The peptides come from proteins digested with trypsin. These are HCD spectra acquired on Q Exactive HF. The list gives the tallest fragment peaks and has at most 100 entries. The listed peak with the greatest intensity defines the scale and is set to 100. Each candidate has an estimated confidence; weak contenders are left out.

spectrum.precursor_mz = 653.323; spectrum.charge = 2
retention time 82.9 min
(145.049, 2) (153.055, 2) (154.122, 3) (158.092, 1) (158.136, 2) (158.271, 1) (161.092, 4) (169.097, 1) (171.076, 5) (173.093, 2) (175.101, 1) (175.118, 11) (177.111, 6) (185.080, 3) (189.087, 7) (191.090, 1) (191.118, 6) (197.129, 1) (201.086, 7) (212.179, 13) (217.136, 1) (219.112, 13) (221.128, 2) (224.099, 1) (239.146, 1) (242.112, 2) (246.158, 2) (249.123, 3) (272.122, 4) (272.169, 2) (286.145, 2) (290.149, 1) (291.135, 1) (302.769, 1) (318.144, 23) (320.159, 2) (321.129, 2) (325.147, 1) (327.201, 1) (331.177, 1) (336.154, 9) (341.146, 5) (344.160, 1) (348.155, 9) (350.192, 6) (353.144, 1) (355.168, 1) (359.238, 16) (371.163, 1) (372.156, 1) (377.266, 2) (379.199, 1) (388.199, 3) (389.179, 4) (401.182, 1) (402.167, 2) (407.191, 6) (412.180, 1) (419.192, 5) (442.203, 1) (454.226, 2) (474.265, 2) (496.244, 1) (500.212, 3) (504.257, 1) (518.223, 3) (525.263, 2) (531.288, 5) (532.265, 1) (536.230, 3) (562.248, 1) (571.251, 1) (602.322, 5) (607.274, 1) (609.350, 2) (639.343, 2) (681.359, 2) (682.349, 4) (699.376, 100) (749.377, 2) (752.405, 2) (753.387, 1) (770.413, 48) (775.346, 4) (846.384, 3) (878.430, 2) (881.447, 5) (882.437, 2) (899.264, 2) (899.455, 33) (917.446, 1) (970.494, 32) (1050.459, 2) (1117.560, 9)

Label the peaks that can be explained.
y1 +R 175.118 | y2 +A 246.158 | y3 +L 359.238 | y4 +D 474.265 | y5 +G 531.288 | y6 +A 602.322 | y7 +P 699.376 | y7(2+) 350.192 | y8 +A 770.413 | y9 +E 899.455 | y10 +A 970.494 | y11 +F 1117.560 | b2 +ST 189.087 | b3 +F 336.154 | b4 +A 407.191 | b5 +E 536.230 | b6 +A 607.274 | y1-NH3 158.092 | y7-H2O 681.359 | y7-NH3 682.349 | y8-H2O 752.405 | y8-NH3 753.387 | y9-H2O 881.447 | y9-NH3 882.437 | b2-H2O 171.076 | b3-H2O 318.144 | b4-H2O 389.179 | b5-H2O 518.223 | a2 161.092 | a4 379.199 | internal AP 169.097 | internal AE-CO 173.093 | internal FA-CO 191.118 | internal AE 201.086 | internal FA 219.112 | internal TF-CO 221.128 | internal TF 249.123 | internal AEA 272.122 | internal TFA 320.159 | internal PAGD 341.146 | internal FAE 348.155 | internal FAEA 419.192 | internal PAGDL 454.226 | internal PAGDLA 525.263

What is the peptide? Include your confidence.
1) STFAEAPAGDLAR (very strong)

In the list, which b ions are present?
b2, b3, b4, b5 and b6.

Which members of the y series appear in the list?
y1, y2, y3, y4, y5, y6, y7, y8, y9, y10 and y11.